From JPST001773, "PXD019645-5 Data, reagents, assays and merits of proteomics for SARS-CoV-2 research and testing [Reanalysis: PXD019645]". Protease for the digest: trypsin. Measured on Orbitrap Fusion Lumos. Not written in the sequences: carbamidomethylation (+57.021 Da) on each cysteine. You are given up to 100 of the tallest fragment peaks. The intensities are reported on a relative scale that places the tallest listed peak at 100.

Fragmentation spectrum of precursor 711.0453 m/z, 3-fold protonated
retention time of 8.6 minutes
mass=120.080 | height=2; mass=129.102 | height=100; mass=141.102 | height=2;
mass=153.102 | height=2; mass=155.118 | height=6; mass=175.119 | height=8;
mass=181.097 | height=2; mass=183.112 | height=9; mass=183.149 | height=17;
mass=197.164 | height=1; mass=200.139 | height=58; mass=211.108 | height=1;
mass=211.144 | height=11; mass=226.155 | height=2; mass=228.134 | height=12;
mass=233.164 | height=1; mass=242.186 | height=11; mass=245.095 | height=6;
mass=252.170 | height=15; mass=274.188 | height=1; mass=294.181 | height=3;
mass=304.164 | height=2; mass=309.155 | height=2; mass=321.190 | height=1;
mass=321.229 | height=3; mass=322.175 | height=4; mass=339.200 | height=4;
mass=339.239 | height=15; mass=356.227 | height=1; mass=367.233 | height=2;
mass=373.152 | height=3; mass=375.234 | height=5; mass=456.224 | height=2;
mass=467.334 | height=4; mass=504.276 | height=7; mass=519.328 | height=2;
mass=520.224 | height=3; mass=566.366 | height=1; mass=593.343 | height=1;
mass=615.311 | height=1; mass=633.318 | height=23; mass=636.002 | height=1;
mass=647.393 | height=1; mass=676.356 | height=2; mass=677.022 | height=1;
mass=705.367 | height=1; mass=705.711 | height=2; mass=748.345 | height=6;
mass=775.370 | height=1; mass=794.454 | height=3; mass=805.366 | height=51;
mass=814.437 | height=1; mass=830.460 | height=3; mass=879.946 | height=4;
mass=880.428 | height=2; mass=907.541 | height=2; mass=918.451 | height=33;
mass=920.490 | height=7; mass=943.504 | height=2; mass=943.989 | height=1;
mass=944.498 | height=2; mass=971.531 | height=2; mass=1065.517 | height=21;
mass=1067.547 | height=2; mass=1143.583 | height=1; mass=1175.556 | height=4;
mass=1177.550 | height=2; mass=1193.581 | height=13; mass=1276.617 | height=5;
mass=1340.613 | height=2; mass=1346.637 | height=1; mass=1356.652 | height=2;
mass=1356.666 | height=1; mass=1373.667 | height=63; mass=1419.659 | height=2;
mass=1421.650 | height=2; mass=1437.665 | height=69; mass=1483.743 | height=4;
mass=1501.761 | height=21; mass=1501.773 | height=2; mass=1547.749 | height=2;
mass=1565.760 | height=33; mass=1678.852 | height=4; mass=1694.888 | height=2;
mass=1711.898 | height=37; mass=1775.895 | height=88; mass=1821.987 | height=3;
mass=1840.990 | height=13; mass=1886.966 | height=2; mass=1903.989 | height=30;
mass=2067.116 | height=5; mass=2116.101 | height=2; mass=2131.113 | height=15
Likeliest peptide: NLKPIKPM(ox)QFLGDEETVR, 99%
Modifications: oxidation on M8; Theoretical neutral mass: 2130.1143 Da; Explained intensity: 75%; Cleavages seen: 16 of 17; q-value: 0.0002; Order not fixed by the main ion series: N1-L2
Fragment ions:
* 175.119 = y1
* 274.188 = y2
* 375.234 = y3
* 504.276 = y4
* 633.318 = y5
* 748.345 = y6
* 805.366 = y7
* 918.451 = y8
* 1065.517 = y9
* 1193.581 = y10
* 1340.613 = y11
* 1437.665 = y12
* 1565.760 = y13
* 1678.852 = y14
* 1775.895 = y15
* 1903.989 = y16
* 228.134 = b2
* 356.227 = b3
* 566.366 = b5
* 615.311 = y5-H2O
* 1175.556 = y10-H2O
* 1276.617 = y11-CH4SO
* 1373.667 = y12-CH4SO
* 1419.659 = y12-H2O
* 1501.761 = y13-CH4SO
* 1547.749 = y13-H2O
* 1711.898 = y15-CH4SO
* 879.946 = y15-NH3 2+
* 1886.966 = y16-NH3
* 943.989 = y16-NH3 2+
* 211.108 = b2-NH3
* 339.200 = b3-NH3
* 200.139 = a2
* 705.367 = precursor-NH3 3+
* 2131.113 = precursor
* 183.149 = int(PI-CO)
* 211.144 = int(PI)
* 226.155 = int(KP)
* 242.186 = int(LK)
* 245.095 = int(PM(ox))
* 339.239 = int(LKP)
* 373.152 = int(PM(ox)Q)
* 467.334 = int(KPIK)
* 520.224 = int(PM(ox)QF)
* 120.080 = immonium F
* 944.498 = y16-NH3 2+ isotope